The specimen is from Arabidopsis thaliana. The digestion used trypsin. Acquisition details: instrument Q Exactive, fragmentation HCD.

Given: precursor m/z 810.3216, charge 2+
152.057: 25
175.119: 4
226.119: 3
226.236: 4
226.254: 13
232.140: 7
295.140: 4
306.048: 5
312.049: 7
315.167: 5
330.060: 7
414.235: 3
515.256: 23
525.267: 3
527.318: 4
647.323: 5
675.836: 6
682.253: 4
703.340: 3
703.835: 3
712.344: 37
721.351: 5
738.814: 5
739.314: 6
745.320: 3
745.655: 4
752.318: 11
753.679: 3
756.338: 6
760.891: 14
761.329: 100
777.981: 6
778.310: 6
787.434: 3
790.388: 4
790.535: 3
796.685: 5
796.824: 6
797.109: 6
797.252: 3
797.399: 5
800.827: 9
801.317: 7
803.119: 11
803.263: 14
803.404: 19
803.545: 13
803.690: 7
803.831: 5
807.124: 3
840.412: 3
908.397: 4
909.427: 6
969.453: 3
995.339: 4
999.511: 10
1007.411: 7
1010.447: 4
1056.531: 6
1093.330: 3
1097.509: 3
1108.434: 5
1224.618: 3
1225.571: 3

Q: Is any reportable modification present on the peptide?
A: Yes. Modification list: phosphorylation on S6 and phosphorylation on S9.

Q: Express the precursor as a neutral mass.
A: The calculation (m/z − 1.00728) × 2 returns 1618.629 Da.

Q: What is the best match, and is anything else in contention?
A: KADVLS(ph)EDS(ph)PGEGR - 99%

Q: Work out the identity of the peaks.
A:
y1 175.119
y2 232.140
y5 515.256
y6 682.253
y9 1093.330
b3 315.167
b4 414.235
b5 527.318
y9-98 995.339
y10-98 1108.434
b8-98 840.412
b9-98 1007.411
precursor-98^2 761.329
precursor-18^2 801.317

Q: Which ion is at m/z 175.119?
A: The signal at m/z 175.119 corresponds to y1, namely the last residue (R), charge 1+.